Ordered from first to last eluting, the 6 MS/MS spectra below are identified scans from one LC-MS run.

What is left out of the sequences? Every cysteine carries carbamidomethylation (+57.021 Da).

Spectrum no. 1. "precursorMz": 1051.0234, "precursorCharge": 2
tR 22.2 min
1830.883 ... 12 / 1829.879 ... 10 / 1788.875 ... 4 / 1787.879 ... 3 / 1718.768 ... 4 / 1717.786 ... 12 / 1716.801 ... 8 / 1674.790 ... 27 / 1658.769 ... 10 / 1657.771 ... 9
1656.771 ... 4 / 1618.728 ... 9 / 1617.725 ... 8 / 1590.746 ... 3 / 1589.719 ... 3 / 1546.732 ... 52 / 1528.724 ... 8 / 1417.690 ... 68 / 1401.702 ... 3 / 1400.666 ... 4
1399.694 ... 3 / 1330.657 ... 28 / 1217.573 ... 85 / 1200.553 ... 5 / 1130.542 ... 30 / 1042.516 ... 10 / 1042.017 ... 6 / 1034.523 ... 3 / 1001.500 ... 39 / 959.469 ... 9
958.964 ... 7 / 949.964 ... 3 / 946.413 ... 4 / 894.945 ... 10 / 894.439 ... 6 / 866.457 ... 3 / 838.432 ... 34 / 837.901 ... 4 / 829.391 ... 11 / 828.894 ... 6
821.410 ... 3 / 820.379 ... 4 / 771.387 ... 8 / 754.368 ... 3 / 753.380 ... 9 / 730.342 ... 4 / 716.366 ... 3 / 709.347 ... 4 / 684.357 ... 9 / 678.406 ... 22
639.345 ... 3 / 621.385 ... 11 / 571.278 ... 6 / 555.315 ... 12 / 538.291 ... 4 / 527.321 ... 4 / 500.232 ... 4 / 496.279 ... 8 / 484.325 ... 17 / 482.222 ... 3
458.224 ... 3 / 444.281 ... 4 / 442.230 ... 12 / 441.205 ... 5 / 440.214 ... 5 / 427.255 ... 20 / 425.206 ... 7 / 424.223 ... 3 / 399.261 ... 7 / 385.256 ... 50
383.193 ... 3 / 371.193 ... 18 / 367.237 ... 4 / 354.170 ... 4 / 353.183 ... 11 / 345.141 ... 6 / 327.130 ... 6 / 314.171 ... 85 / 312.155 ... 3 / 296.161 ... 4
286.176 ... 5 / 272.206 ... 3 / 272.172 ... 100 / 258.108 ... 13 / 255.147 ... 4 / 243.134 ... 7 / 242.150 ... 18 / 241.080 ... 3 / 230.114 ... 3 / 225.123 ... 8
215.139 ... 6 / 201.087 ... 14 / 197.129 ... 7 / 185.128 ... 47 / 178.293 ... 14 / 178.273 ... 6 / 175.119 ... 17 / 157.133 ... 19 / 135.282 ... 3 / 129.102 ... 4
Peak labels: 157.13 is a2, 175.12 is y1, 185.13 is b2, 201.09 is internal AE, 215.14 is internal EL-28, 225.12 is internal EL-18, 230.11 is internal QE-28, 242.15 is internal LQ, 243.13 is internal EL, 255.15 is y2-17, 258.11 is internal QE, 272.17 is y2, 286.18 is a3, 296.16 is b3-18, 314.17 is b3, 327.13 is internal QES-18, 345.14 is internal QES, 353.18 is internal ELQ-18, 371.19 is internal ELQ, 385.26 is y3, 399.26 is a4, 427.26 is b4, 442.23 is internal AELQ, 458.22 is internal LQES, 484.33 is y4, 500.23 is internal ELQE, 527.32 is a5, 538.29 is b5-17, 555.32 is b5, 621.39 is y5, 678.41 is y6, 684.36 is b6, 709.35 is y12^2+, 753.38 is b7-18, 754.37 is b7-17, 771.39 is b7, 821.41 is y7-17, 828.89 is y14-18^2+, 829.39 is y14-17^2+, 837.90 is y14^2+, 838.43 is y7, 866.46 is b8-18, 894.44 is y15^2+, 894.95 is y15^2+ isotope, 949.96 is y16-18^2+, 958.96 is y16^2+, 959.47 is y16^2+ isotope, 1001.50 is y8, 1042.02 is precursor-18^2+, 1042.52 is precursor-17^2+, 1130.54 is y9, 1200.55 is y10-17, 1217.57 is y10, 1330.66 is y11, 1400.67 is y12-17, 1417.69 is y12, 1528.72 is y13-18, 1546.73 is y13, 1589.72 is a14, 1617.73 is b14, 1618.73 is b14 isotope, 1656.77 is y14-18, 1657.77 is y14-17, 1658.77 is y14-17 isotope, 1674.79 is y14, 1716.80 is b15, 1787.88 is y15, 1788.88 is y15 isotope, 1829.88 is b16, 1830.88 is b16 isotope
Call: LAELQESLSEYCGHVIPR (prob. 0.99)
PTMs: only the fixed ones; Intensity explained: 89%; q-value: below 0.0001; Species: Mus musculus

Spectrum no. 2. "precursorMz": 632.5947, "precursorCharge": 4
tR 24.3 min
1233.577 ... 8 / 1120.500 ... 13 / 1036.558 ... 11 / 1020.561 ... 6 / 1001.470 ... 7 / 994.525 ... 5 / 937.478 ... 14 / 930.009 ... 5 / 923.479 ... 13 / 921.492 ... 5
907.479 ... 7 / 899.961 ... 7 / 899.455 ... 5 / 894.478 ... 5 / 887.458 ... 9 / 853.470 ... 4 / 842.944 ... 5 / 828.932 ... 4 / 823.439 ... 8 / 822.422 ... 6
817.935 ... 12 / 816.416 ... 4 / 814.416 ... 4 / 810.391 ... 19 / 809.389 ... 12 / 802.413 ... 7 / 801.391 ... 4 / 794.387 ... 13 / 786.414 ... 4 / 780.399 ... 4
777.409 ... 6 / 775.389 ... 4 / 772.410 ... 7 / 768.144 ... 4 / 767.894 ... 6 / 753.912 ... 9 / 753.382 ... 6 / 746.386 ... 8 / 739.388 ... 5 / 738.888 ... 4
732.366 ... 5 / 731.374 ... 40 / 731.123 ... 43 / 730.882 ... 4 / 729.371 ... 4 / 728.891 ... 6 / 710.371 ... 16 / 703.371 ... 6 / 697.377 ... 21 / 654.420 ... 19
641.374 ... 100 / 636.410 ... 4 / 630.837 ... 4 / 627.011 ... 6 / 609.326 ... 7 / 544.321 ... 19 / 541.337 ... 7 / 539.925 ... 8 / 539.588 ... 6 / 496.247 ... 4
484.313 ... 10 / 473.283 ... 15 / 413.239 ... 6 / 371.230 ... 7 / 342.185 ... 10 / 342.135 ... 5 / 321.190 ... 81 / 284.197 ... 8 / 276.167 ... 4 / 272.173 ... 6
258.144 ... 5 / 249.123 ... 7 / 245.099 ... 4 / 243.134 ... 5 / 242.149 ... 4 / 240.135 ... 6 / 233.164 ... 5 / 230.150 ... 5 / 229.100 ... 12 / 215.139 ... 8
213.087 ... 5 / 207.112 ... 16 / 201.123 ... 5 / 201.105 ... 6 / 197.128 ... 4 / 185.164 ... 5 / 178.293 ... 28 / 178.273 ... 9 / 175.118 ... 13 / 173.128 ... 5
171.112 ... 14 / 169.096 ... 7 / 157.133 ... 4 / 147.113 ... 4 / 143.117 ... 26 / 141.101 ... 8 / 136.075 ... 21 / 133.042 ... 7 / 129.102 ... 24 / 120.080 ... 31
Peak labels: 120.08 is Imm-F, 143.12 is a2, 171.11 is b2, 175.12 is y1, 284.20 is b3, 321.19 is y6^2+, 371.23 is internal IEK, 413.24 is b4, 473.28 is y4, 484.31 is internal IEKL, 541.34 is b5, 544.32 is y5, 636.41 is b6-18, 641.37 is y6, 654.42 is b6, 703.37 is b13-17^2+, 887.46 is b16^2+, 937.48 is y17^2+
Call: AVIEKLPEDDKPSFFGLPANIAR (prob. 0.90)
PTMs: none; Intensity explained: 36%; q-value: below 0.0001; Species: Mus musculus

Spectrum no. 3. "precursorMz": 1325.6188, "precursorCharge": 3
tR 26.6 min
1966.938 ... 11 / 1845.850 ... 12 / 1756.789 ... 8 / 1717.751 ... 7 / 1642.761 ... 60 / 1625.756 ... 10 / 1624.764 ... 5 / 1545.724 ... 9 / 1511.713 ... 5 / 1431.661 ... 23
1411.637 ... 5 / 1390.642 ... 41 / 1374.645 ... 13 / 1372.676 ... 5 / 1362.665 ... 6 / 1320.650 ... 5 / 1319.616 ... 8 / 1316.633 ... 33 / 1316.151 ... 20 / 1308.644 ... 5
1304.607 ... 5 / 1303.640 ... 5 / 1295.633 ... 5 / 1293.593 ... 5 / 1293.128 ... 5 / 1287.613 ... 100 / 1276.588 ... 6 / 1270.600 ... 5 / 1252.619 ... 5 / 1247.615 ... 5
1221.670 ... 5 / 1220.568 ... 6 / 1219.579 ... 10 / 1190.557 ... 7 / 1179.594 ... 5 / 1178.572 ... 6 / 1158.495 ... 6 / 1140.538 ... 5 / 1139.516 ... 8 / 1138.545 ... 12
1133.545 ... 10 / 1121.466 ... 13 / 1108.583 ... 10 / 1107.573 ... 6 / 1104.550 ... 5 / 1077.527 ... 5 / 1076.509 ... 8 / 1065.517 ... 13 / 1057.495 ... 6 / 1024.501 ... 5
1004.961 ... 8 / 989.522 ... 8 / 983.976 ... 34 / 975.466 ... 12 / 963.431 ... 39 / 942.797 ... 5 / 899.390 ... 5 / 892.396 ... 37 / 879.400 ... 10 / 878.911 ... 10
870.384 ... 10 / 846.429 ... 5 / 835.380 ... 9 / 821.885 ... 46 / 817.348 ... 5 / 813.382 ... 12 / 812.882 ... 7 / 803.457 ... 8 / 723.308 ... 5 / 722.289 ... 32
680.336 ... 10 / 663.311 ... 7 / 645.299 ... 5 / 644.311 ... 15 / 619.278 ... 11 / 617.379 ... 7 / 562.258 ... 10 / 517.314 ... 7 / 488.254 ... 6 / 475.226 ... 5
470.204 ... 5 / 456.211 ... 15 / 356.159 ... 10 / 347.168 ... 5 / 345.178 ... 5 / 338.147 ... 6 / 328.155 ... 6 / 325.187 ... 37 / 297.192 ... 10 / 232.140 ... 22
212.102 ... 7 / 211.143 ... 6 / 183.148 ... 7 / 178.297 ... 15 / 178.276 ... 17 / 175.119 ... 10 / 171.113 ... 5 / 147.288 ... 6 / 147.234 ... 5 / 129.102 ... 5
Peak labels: 171.11 is b2, 175.12 is y1, 183.15 is internal PL-28, 211.14 is internal PL, 212.10 is internal NP, 232.14 is y2, 325.19 is internal PLN, 347.17 is y3, 356.16 is internal PNGS, 456.21 is internal PTEQ, 475.23 is y4, 488.25 is internal YPLN, 562.26 is y5, 617.38 is b6, 619.28 is internal PTEQY, 644.31 is y13^2+, 722.29 is y6, 803.46 is b7, 812.88 is y17-18^2+, 813.38 is y17-17^2+, 821.89 is y17^2+, 835.38 is y7, 870.38 is y18-17^2+, 878.91 is y18^2+, 892.40 is y8, 963.43 is y9, 975.47 is y20-17^2+, 983.98 is y20^2+, 989.52 is b9, 1004.96 is b18^2+, 1065.52 is y21^2+, 1076.51 is y10, 1104.55 is b10, 1133.55 is y11, 1190.56 is y12, 1219.58 is b11, 1270.60 is y13-17, 1276.59 is b12, 1287.61 is y13, 1319.62 is precursor-18^3+, 1374.65 is y14, 1390.64 is b13, 1431.66 is y15, 1545.72 is y16, 1624.76 is y17-18, 1625.76 is y17-17, 1642.76 is y17, 1756.79 is y18, 1845.85 is b17, 1966.94 is y20
Call: GLVPLHWADDDGNPTEQYPLNPNGSPGGIAGICSQDGR (prob. 0.99)
PTMs: only the fixed ones; Intensity explained: 69%; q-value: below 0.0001; Species: Mus musculus

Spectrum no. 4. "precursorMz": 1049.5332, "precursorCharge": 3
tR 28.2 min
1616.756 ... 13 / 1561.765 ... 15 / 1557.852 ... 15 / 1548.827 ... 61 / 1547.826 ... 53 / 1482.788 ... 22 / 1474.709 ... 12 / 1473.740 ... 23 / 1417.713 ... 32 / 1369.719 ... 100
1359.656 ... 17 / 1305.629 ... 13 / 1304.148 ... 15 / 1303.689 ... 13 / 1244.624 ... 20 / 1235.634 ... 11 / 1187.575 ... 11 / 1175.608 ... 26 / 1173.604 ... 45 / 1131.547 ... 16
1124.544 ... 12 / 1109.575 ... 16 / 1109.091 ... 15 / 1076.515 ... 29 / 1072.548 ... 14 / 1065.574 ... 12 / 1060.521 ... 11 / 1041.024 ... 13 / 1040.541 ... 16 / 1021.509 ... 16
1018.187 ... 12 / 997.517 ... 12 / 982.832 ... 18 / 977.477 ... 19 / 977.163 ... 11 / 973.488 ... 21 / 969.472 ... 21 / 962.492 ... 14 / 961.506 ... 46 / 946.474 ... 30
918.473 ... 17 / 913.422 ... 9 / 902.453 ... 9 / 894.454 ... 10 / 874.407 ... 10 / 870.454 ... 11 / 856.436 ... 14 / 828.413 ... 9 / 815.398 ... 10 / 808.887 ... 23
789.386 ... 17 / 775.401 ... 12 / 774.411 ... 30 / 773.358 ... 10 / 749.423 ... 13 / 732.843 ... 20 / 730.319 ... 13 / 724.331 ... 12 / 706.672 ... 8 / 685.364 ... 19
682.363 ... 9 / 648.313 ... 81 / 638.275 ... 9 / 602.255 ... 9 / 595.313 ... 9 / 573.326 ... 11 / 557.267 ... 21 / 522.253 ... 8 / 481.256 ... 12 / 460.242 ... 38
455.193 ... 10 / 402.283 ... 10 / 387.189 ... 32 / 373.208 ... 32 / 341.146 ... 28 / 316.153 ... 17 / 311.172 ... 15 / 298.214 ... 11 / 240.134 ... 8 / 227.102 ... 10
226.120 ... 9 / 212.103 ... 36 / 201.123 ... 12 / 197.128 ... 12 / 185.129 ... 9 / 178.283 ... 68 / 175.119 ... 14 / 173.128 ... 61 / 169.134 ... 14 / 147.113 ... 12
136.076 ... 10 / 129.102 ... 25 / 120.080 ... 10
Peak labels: 120.08 is Imm-F, 129.10 is y1-18, 136.08 is Imm-Y, 147.11 is y1, 173.13 is a2, 201.12 is b2, 311.17 is internal PVN, 341.15 is internal PNE, 373.21 is y3, 455.19 is internal PNEN, 460.24 is y4, 573.33 is y5, 602.26 is internal PNENF, 638.28 is b6-17, 685.36 is y12^2+, 730.32 is internal PNENFQ, 913.42 is b8-17, 918.47 is y16-18^2+, 946.47 is y8, 982.83 is y25^3+, 1065.57 is y18^2+, 1109.09 is y19^2+, 1173.60 is y10, 1303.69 is y22^2+, 1359.66 is y23-17^2+, 1369.72 is y12, 1473.74 is y25^2+, 1482.79 is y13
Call: SLPNENFQSLYNKELPVNICNVISPEK (prob. 0.90)
PTMs: only the fixed ones; Intensity explained: 35%; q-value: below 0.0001; Species: Mus musculus
Probably co-isolated: RDNYVPEVSALDQEIIEVDPDTKEMLK/3 at m/z 1049.52, with 648.31 is b5, 749.42 is y6, 874.41 is b7, 961.51 is y8, 1131.55 is b10, 1175.61 is y10, 1244.62 is b11, 1616.76 is b14

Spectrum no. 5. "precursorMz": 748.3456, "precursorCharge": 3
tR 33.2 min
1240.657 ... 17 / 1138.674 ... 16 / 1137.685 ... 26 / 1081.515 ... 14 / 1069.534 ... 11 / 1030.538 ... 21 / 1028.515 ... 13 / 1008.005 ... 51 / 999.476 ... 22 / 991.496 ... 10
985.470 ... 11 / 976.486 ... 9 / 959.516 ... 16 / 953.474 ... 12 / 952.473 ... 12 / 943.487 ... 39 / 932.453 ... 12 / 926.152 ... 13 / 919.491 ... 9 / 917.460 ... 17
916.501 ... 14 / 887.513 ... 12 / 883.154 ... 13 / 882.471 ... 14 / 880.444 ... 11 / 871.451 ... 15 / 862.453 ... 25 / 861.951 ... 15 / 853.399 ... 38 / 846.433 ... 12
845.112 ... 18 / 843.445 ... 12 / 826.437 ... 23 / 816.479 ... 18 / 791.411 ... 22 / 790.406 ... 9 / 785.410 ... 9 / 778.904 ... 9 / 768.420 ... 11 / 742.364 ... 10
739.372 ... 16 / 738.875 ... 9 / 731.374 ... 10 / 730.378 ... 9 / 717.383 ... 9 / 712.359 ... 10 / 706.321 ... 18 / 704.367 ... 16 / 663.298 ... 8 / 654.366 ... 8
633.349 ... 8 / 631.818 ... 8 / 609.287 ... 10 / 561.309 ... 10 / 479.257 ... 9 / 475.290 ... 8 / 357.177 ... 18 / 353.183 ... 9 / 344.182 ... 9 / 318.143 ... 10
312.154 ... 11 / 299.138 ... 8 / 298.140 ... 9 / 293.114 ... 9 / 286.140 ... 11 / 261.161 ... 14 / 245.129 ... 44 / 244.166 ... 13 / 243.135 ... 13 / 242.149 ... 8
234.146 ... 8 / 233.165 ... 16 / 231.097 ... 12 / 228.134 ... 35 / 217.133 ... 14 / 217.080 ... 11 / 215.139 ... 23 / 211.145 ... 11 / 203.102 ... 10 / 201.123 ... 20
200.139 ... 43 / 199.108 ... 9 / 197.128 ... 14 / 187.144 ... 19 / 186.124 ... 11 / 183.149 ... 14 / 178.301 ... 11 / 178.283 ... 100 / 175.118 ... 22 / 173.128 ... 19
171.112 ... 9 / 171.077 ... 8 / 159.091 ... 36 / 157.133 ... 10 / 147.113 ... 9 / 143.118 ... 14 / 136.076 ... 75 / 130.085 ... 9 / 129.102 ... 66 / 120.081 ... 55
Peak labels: 120.08 is Imm-F, 129.10 is y1-18, 130.09 is y1-17, 136.08 is Imm-Y, 147.11 is y1, 171.08 is b2-18, 234.15 is y2, 318.14 is b3-18, 706.32 is y6, 853.40 is y7, 952.47 is y8, 953.47 is y8 isotope, 999.48 is b8, 1081.52 is y9
Call: STFFKDCLYEVFDDLESK (prob. 0.90)
PTMs: only the fixed ones; Intensity explained: 21%; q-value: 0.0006; Species: Mus musculus

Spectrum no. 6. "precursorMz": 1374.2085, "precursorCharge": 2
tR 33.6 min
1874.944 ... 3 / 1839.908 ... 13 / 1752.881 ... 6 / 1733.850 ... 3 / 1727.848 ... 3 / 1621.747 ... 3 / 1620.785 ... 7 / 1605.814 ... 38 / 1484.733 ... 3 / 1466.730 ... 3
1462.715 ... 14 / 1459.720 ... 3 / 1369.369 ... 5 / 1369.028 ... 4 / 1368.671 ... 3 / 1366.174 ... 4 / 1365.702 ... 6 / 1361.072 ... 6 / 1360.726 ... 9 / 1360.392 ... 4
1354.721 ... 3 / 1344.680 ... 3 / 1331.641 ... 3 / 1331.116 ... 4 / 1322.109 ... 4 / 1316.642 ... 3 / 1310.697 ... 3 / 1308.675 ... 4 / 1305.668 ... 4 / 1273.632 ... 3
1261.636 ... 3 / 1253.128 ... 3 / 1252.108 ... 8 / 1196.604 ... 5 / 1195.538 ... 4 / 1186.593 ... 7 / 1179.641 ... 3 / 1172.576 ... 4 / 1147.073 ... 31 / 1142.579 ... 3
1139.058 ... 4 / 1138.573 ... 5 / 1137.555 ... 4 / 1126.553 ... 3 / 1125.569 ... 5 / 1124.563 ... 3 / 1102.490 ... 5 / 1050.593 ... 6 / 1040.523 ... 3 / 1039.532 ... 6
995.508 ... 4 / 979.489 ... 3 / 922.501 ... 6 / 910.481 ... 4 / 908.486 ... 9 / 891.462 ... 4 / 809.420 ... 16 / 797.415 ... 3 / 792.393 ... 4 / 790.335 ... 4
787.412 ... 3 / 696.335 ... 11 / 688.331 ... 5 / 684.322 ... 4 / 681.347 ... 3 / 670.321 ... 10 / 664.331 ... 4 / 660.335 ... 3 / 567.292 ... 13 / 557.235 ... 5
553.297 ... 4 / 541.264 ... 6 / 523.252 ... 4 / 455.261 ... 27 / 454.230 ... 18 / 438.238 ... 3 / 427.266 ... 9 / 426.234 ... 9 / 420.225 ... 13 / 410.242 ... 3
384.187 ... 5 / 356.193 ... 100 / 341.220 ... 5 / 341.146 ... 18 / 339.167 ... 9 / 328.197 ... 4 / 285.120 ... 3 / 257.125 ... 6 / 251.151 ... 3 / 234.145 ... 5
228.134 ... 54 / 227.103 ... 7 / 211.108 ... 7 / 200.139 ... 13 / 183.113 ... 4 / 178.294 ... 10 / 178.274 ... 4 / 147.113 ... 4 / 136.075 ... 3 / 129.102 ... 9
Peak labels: 129.10 is y1-18, 147.11 is y1, 200.14 is a2, 211.11 is b2-17, 227.10 is internal PE, 228.13 is b2, 234.15 is y2, 257.13 is internal QQ, 328.20 is a3, 339.17 is b3-17, 341.15 is internal PEN, 356.19 is b3, 420.23 is y3, 427.27 is a4, 438.24 is b4-17, 454.23 is internal QVPE, 455.26 is b4, 541.26 is internal PENIS, 567.29 is y4, 664.33 is b6-17, 684.32 is internal PAEEEK, 688.33 is internal PENISF, 696.34 is y5, 792.39 is y6-17, 809.42 is y6, 891.46 is b8-17, 908.49 is b8, 922.50 is y7, 995.51 is b9, 1050.59 is y8, 1124.56 is b10-18, 1142.58 is b10, 1147.07 is y19^2+, 1179.64 is y9, 1196.60 is y20^2+, 1252.11 is y21-17^2+, 1308.68 is y10, 1605.81 is y13, 1752.88 is y14, 1839.91 is y15
Call: VQQVPENISFPAEEEKILEFWSK (prob. 0.90)
PTMs: none; Intensity explained: 66%; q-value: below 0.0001; Species: Mus musculus

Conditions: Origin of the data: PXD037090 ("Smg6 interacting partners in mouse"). Sample: Mus musculus. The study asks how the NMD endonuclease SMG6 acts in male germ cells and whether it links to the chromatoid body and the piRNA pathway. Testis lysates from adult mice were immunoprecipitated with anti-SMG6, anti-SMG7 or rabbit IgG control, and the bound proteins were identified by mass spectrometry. Sample conditions: material: chromatoid body from testis; genotype: Smg6 germ-cell conditional knockout (Ngn3-Cre); extract: DDX4 immunoprecipitation (chromatoid body isolation). Digestion of the proteins employed trypsin. Setup: LTQ Orbitrap Elite, HCD.